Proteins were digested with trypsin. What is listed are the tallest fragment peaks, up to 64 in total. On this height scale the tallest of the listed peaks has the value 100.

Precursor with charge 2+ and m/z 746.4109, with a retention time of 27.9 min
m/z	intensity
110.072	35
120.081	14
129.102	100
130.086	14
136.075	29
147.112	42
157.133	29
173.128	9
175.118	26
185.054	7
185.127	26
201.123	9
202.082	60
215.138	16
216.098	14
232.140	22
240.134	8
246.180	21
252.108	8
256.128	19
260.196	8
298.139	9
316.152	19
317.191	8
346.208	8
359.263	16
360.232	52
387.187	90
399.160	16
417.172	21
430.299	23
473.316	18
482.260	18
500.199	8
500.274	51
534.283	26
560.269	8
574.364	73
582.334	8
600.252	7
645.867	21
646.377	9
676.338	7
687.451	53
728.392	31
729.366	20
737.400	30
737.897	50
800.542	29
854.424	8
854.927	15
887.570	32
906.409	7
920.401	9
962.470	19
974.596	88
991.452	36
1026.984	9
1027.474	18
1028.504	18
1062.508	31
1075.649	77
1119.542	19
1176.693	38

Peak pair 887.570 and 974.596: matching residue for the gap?
The separation is 87.026, consistent with serine (S) at residue mass 87.032.

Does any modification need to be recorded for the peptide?
None to report.

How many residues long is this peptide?
Length: 14 residues.

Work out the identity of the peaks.
147.11 is y1; 360.23 is y3; 473.32 is y4; 574.36 is y5; 687.45 is y6; 800.54 is y7; 887.57 is y8; 974.60 is y9; 1075.65 is y10; 1176.69 is y11; 645.87 is y12++; 202.08 is b2; 417.17 is b4; 129.10 is y1-H2O; 130.09 is y1-NH3; 185.05 is b2-NH3; 399.16 is b4-H2O; 737.40 is parent-H2O++; 737.90 is parent-NH3++; 173.13 is SI-CO internal; 201.12 is SI internal; 215.14 is IT internal; 216.10 is NT internal

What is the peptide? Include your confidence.
SNNTTSSIITIGRK
Conf.: 0.99